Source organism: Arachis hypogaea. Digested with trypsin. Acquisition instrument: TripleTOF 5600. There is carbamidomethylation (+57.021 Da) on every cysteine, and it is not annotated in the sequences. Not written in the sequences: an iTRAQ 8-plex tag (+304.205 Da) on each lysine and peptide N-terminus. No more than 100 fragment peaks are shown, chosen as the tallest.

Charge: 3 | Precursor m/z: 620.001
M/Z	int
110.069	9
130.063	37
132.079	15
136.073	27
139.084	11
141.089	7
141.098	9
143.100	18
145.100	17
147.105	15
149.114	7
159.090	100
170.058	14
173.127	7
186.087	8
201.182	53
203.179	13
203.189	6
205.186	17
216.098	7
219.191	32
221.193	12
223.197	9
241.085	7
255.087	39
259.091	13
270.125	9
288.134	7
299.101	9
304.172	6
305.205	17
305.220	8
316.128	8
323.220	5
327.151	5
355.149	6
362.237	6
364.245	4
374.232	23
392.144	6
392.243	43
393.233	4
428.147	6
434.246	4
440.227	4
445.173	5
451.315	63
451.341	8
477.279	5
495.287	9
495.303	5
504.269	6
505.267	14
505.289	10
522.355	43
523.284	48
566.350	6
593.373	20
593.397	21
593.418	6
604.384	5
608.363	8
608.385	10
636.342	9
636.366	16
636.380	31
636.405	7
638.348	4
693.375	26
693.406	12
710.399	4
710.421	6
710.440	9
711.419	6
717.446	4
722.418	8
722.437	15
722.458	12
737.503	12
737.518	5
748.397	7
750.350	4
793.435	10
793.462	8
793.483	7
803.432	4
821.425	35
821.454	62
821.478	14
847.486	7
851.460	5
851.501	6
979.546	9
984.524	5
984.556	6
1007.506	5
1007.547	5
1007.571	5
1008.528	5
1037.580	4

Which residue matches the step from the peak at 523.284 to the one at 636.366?
Peak-to-peak difference 113.082; matches leucine or isoleucine (L/I), residue mass 113.084.

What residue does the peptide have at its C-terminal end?
K (lysine).

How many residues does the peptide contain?
Peptide length = 11 residues.

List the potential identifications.
#1 SMLGQWEEAAK (99%)

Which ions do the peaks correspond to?
159.090  W immonium
364.245  a1+
392.243  b1+
445.173  internal WEE
451.315  y1+
495.287  a2+
505.267  b2-H2O+
522.355  y2+
523.284  b2+
593.397  y3+
608.385  a3+
636.366  b3+
722.437  y4+
803.432  b5-H2O+
821.454  b5+
1007.547  b6+

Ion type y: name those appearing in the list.
y1, y2, y3 and y4.

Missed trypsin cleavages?
No site was missed.